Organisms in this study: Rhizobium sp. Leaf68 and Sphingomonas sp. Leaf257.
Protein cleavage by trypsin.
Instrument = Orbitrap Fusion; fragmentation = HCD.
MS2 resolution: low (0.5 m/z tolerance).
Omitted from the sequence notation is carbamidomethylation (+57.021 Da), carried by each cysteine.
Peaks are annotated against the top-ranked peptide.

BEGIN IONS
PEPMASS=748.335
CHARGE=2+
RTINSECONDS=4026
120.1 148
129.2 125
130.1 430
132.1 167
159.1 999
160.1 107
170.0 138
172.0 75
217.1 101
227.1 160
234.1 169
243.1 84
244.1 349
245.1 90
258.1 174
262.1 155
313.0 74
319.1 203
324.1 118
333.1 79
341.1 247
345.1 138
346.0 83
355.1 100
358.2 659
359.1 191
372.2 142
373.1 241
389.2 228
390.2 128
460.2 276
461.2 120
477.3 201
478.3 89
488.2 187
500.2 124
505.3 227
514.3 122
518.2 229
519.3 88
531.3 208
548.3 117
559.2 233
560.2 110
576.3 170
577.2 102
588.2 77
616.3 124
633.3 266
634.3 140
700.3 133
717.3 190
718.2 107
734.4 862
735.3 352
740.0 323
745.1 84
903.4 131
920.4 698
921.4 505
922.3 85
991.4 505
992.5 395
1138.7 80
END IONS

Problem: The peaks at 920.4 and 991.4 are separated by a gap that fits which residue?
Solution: That is a gap of 71.0, so it matches alanine (A) (residue mass 71.0).

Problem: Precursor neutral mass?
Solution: 1494.655 Da, found by subtracting 1.00728 from the m/z and multiplying the difference by 2.

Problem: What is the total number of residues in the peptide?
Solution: It contains 12 residues.

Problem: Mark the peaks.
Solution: 389.2: y3; 518.2: y4; 633.3: y5; 734.4: y6; 920.4: y7; 991.4: y8; 1138.7: y9; 244.1: b2; 358.2: b3; 505.3: b4; 576.3: b5; 130.1: y1-NH3; 258.1: y2-NH3; 372.2: y3-NH3; 500.2: y4-H2O; 616.3: y5-NH3; 717.3: y6-NH3; 903.4: y7-NH3; 341.1: b3-NH3; 488.2: b4-NH3; 559.2: b5-NH3; 477.3: a4; 548.3: a5; 120.1: imm(F); 359.1: b3 iso1; 519.3: y4 iso1; 560.2: b5-NH3 iso1; 634.3: y5 iso1; 718.2: y6-NH3 iso1; 735.3: y6 iso1; 921.4: y7 iso1; 992.5: y8 iso1

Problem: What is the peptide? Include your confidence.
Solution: WGNFAWTDENQK
How sure: secure, 99%
Close rivals: none close

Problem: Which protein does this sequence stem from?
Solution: NAD(P)H-dependent oxidoreductase subunit E (HKX05_02215, A0A147J9Y1, Sphingomonas sanguinis), residues 17 to 28 (not unique: other genes encoding it, 1).

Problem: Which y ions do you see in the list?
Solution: y3, y4, y5, y6, y7, y8 and y9.